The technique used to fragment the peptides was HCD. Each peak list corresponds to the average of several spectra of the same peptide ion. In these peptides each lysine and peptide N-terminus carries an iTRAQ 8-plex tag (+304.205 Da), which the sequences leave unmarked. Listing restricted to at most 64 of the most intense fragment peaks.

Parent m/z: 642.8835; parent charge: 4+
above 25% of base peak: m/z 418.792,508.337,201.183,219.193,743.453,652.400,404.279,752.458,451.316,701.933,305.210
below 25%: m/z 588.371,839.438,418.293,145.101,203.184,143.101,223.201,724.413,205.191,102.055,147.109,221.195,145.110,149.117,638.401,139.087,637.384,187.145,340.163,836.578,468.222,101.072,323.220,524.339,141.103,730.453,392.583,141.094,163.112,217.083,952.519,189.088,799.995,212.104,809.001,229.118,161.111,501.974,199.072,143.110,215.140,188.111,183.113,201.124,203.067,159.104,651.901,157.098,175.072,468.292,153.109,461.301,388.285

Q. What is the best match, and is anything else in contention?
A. VKPNQQVTIIDSEGK
Probability correct: 0.99

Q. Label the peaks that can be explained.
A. y1 at 451.32, y2 at 508.34, y3 at 637.38, y4 at 724.41, y5 at 839.44, y6 at 952.52, b1 at 404.28, b2 at 836.58, b2^2 at 418.79, b4^2 at 524.34, b5^2 at 588.37, b6^2 at 652.40, b7^2 at 701.93, b8^2 at 752.46, b9^2 at 809.00, b8-H2O^2 at 743.45, b9-H2O^2 at 800.00, internal DS-CO at 175.07, internal VT-H2O at 183.11, internal TI-CO at 187.15, internal SE-CO at 189.09, internal SE-H2O at 199.07, internal VT at 201.12, internal DS at 203.07, internal PN at 212.10, internal TI at 215.14, internal SE at 217.08, internal ID at 229.12, internal PNQ at 340.16, internal PNQQ at 468.22, imm(Q) at 101.07, imm(E) at 102.06, cleaved tag at 305.21

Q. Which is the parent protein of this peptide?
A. Large ribosomal subunit assembly factor BipA (bipA, P0DTT0), residues 231 to 245.

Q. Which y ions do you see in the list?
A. y1, y2, y3, y4, y5 and y6.